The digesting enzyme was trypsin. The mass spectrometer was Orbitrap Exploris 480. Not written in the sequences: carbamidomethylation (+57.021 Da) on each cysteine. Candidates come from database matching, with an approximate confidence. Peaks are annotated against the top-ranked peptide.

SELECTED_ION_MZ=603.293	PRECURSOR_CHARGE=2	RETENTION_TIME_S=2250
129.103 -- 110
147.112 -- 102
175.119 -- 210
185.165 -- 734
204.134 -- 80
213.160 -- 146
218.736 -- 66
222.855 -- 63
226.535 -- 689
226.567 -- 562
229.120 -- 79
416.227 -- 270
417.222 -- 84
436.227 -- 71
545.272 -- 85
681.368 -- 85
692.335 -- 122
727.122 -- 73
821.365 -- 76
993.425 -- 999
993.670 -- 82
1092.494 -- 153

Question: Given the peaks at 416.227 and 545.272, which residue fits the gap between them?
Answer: The spacing of 129.045 matches glutamate (E), whose residue mass is 129.043.

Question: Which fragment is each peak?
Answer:
- 175.119: y(1) +R
- 416.227: y(4) +GPS
- 545.272: y(5) +E
- 692.335: y(6) +F
- 993.425: y(9) +GDE
- 1092.494: y(10) +V
- 213.160: b(2) +IV
- 185.165: a(2)

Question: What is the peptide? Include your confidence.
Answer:
  IVGDEFEGPSR | 99%

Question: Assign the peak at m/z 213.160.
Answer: At m/z 213.160 the ion is b(2), which denotes the first 2 residues (IV), charge 1+.

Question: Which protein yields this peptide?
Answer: Aminotransferase class V domain-containing protein (FOMPIDRAFT_1053861, S8FB42, Fomitopsis schrenkii), residues 333 to 343.

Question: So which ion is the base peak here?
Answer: m/z 993.425 = y(9); the last 9 residues (GDEFEGPSR), charge 1+.

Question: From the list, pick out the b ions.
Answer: b2.